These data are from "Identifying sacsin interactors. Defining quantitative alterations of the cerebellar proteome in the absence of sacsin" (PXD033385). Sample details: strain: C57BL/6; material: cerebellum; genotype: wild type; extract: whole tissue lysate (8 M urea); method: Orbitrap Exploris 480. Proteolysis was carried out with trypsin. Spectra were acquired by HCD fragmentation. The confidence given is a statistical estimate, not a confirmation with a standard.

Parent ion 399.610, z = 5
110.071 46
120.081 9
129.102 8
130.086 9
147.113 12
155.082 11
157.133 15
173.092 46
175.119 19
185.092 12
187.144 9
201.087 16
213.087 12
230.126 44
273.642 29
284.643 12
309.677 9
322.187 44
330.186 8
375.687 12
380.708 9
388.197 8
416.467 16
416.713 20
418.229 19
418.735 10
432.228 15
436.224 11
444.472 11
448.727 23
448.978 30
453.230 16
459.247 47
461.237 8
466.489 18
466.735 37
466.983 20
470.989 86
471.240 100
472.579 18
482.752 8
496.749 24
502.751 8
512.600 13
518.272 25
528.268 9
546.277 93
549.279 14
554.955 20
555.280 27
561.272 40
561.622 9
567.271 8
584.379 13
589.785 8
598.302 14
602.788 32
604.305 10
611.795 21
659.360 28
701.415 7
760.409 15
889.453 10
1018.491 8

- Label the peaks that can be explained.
  175.119 → y1
322.187 → y2
459.247 → y3
230.126 → y3^2+
546.277 → y4
273.642 → y4^2+
659.360 → y5
330.186 → y5^2+
760.409 → y6
380.708 → y6^2+
889.453 → y7
1018.491 → y8
472.579 → y11^3+
518.272 → y12^3+
432.228 → b7^2+
512.600 → b13^3+
528.268 → y4-H2O
436.224 → y7-H2O^2+
561.272 → b5-H2O
157.133 → a2
173.092 → int(AE-CO)
201.087 → int(AE)
110.071 → Imm-H
120.081 → Imm-F

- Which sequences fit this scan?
  LAEQHRQIEETLSHFR (prob. 99%)

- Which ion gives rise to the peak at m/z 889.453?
  The peak at m/z 889.453 is assigned to y7, which represents the last 7 residues (ETLSHFR), charge 1+.

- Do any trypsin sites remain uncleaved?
  n = 1; after R6.